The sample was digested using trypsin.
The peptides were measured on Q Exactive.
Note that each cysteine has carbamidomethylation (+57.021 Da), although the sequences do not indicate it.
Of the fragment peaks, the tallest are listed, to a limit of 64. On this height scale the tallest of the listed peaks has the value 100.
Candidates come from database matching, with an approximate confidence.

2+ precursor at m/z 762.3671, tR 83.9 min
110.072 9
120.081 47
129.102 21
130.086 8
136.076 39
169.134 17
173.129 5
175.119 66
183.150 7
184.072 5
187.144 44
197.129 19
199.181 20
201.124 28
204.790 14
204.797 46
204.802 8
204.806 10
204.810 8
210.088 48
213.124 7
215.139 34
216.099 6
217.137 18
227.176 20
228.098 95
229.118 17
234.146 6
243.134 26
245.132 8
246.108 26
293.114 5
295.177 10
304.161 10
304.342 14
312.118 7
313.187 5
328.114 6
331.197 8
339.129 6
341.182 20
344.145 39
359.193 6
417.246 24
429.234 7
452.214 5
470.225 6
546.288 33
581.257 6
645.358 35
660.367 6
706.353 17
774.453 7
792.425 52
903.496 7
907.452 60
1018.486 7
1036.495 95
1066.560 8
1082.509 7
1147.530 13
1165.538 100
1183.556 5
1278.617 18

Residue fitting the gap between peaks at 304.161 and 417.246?
A residue mass of 113.084, that of leucine or isoleucine (L/I), matches the observed gap of 113.085.

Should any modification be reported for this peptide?
The answer is no.

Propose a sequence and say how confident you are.
* GSTLEEDFVELER (confident)

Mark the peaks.
175.119 y(1)
304.161 y(2)
417.246 y(3)
546.288 y(4)
645.358 y(5)
792.425 y(6)
907.452 y(7)
1036.495 y(8)
1165.538 y(9)
1278.617 y(10)
246.108 b(3)
359.193 b(4)
1018.486 y(8)-18
1147.530 y(9)-18
228.098 b(3)-18
341.182 b(4)-18
470.225 b(5)-18
331.197 a(4)
187.144 internal-TL-28
197.129 internal-TL-18
201.124 internal-VE-28
215.139 internal-TL
229.118 internal-VE
243.134 internal-LE
120.081 immonium F